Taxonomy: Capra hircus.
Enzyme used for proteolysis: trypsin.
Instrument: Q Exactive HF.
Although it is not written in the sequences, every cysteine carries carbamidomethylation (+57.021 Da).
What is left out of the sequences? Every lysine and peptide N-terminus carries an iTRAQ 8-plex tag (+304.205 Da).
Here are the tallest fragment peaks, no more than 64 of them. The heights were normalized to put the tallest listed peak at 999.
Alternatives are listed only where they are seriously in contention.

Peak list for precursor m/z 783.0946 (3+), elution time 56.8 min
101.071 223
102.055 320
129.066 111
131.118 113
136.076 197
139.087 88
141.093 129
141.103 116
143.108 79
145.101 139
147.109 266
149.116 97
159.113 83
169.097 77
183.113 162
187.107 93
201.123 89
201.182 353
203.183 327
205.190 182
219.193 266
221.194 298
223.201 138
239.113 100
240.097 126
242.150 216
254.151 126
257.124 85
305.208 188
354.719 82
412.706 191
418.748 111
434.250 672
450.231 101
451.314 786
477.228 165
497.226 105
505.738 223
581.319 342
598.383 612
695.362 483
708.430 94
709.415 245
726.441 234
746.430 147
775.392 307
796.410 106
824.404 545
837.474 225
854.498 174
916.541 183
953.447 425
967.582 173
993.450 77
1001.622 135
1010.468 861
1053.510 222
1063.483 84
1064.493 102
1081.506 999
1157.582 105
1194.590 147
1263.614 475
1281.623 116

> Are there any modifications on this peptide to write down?
No reportable modification.

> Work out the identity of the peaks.
  451.314 y1 +K
  598.383 y2 +F
  726.441 y3 +Q
  854.498 y4 +Q
  967.582 y5 +L
  434.250 b1 +E
  581.319 b2 +F
  695.362 b3 +N
  824.404 b4 +E
  953.447 b5 +E
  1010.468 b6 +G
  1081.506 b7 +A
  1194.590 b8 +L
  1281.623 b9 +S
  708.430 y3-H2O
  709.415 y3-NH3
  837.474 y4-NH3
  993.450 b6-NH3
  1263.614 b9-H2O
  796.410 a4
  1053.510 a7
  129.066 internal-GA
  159.113 internal-SV-CO
  169.097 internal-SV-H2O
  183.113 internal-LS-H2O
  187.107 internal-SV
  201.123 internal-LS
  242.150 internal-LQ
  257.124 internal-QQ
  101.071 imm(Q)
  102.055 imm(E)
  305.208 cleaved tag

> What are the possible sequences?
EFNEEGALSVLQQFK (confidence 99%)

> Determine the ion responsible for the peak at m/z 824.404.
m/z 824.404 is due to b4, that is, the first 4 residues (EFNE), charge 1+.

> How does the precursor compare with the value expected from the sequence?
A theoretical m/z of 783.0966 puts the error at -2.6 ppm.

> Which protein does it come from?
Heteroous nuclear ribonucleoprotein R (HNRNPR, A0A452FWA5), residues 64 to 78; number of other genes with the same peptide: 1.